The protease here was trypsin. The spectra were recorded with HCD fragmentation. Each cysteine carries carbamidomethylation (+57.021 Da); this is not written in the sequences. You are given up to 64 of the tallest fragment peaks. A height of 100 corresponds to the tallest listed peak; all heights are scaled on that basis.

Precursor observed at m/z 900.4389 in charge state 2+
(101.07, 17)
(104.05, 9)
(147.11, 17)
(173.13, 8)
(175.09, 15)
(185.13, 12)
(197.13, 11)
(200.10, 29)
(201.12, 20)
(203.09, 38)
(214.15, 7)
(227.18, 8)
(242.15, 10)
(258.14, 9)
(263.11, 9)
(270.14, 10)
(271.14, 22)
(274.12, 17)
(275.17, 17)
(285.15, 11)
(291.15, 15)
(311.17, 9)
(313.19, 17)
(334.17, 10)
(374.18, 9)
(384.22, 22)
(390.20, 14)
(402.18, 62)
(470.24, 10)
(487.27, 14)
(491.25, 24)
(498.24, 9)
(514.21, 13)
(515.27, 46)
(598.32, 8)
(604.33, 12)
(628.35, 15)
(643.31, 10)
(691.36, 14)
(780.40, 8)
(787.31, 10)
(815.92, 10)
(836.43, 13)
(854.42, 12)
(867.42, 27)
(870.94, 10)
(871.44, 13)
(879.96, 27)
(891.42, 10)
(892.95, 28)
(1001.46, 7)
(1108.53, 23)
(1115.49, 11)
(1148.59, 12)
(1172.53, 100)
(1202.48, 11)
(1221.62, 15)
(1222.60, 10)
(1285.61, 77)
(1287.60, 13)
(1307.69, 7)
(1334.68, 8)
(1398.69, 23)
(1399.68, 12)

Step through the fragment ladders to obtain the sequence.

In neutral form, the 2+ precursor at m/z 900.4389 has a mass of 1798.863 Da.

y-ion ladder, read starting at the C-terminus, from H2O plus a proton (19.018):
y1 147.11: +128.09 = K
y2 275.17: +128.06 = Q
y3 390.20: +115.03 = D
y4 491.25: +101.05 = T
y5 604.33: +113.08 = L/I
y6 691.36: +87.03 = S
y7 854.42: +163.06 = Y
y8 1001.46: +147.04 = M(+15.99)
y10 1172.53: +171.07 = possibly G + N (order not shown)
y11 1285.61: +113.08 = L/I
y12 1398.69: +113.08 = L/I
What remains between the final y ion and the whole peptide (MH+)? 401.18 = a stretch of undetermined residues

b ladder from the N-terminus, baseline proton = 1.007:
b2 203.09: +202.08 = possibly A + M, or T + T (order not shown)
b3 274.12: +71.03 = A
b4 402.18: +128.06 = Q
b5 515.27: +113.09 = L/I
b6 628.35: +113.08 = L/I

Reading, N- to C-terminus: {202.08}AQLL{171.07}M(ox)YSLTDQK (unresolved stretches are given as masses). Each L may be isoleucine.

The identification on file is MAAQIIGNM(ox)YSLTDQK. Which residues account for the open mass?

202.08: MA, 202.078 by calculation
171.07: GN, 171.064 by calculation
Its calculated mass is 1798.859 Da, and the precursor gives 1798.863.

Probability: 99%
Annotated peaks: {"Q immonium": 101.07, "M immonium": 104.05, "y1": 147.11, "SL-CO internal": 173.13, "a2": 175.09, "AQ internal": 200.10, "SL internal": 201.12, "b2": 203.09, "QI-CO internal": 214.15, "II internal": 227.18, "QI internal": 242.15, "y2-NH3": 258.14, "AAQ internal": 271.14, "b3": 274.12, "y2": 275.17, "IGN internal": 285.15, "AQI internal": 313.19, "a4": 374.18, "AAQI internal": 384.22, "y3": 390.20, "b4": 402.18, "a5": 487.27, "y4": 491.25, "b5-NH3": 498.24, "b5": 515.27, "y5": 604.33, "b6": 628.35, "y11^2": 643.31, "y6": 691.36, "y7": 854.42, "y8": 1001.46, "y10-CH4SO": 1108.53, "y10": 1172.53, "y11-CH4SO": 1221.62, "y11": 1285.61, "y12": 1398.69}